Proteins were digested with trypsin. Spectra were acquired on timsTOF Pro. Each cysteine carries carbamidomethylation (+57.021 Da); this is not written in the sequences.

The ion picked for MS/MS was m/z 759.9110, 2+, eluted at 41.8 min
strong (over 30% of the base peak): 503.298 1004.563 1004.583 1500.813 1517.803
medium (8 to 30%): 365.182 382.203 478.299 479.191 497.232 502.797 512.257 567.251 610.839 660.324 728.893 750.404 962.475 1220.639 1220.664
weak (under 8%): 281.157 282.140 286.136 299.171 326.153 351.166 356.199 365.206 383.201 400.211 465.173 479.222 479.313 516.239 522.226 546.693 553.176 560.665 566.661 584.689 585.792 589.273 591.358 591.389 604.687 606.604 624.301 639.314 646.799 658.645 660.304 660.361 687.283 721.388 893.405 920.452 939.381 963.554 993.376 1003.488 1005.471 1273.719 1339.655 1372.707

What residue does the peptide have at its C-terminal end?
Lysine [K].

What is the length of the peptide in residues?
14 residues.

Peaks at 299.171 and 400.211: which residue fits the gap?
The separation is 101.040, consistent with threonine (T) at residue mass 101.048.

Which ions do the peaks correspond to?
- y(9)+, 1004.583
- b(5)-H2O+, 497.232
- y(11)+, 1220.664
- y(11)++, 610.839
- y(9)++, 502.797
- y(4)+, 478.299
- b(4)-H2O+, 382.203
- b(3)+, 299.171
- y(5)+, 591.389
- b(3)-NH3+, 282.140
- y(12)++, 660.361
- b(13)+, 1372.707
- b(3)-H2O+, 281.157
- b(4)+, 400.211

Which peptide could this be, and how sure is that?
QAVTN(deam)PTNTLFAIK (secure)

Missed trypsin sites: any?
None present.